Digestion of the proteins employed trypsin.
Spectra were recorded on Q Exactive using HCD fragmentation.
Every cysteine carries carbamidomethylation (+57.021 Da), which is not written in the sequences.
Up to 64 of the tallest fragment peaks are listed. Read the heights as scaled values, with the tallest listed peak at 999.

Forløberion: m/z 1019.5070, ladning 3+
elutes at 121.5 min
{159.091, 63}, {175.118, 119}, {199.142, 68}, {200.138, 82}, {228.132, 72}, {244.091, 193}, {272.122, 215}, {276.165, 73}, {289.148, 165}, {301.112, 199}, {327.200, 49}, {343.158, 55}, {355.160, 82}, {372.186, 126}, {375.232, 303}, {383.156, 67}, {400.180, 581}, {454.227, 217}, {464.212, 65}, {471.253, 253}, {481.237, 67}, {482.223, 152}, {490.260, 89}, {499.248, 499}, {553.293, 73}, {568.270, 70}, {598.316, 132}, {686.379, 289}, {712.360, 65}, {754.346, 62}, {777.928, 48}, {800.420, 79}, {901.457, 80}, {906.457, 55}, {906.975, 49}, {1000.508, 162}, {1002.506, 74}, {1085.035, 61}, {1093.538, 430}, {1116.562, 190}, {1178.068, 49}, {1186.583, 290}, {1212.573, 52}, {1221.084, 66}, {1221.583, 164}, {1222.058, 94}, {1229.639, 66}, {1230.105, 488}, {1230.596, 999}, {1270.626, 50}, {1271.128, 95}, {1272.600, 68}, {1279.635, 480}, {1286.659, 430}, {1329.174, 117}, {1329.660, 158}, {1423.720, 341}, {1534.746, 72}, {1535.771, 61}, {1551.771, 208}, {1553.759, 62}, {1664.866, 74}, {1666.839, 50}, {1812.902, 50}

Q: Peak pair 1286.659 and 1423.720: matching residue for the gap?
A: Gap 137.061: histidine (H), residue mass 137.059.

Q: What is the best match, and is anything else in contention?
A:
* VGDQVVSWGESTFIQHGINTTNPVDVTR 99%

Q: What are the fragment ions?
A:
159.091,immonium W
175.118,y1+
199.142,int(VV)
200.138,int(QV-CO)
228.132,int(QV)
244.091,int(DQ)
272.122,b3+
276.165,y2+
301.112,int(GDQ)
327.200,int(QVV)
343.158,int(DQV)
372.186,a4+
375.232,y3+
383.156,b4-NH3+
400.180,b4+
471.253,a5+
481.237,b5-H2O+
482.223,b5-NH3+
490.260,y4+
499.248,b5+
598.316,b6+
686.379,y6+
712.360,y13++
800.420,y7+
1000.508,y18++
1002.506,y9+
1085.035,y20-NH3++
1093.538,y20++
1116.562,y10+
1178.068,y21-NH3++
1186.583,y21++
1221.084,y22-H2O++
1221.583,y22-NH3++
1229.639,y11+
1230.105,y22++
1230.596,y22++ isotope
1270.626,y23-H2O++
1271.128,y23-H2O++ isotope
1279.635,y23++
1286.659,y12+
1423.720,y13+
1534.746,y14-NH3+
1551.771,y14+
1664.866,y15+

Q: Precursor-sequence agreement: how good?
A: A theoretical m/z of 1019.5073 puts the error at -0.2 ppm.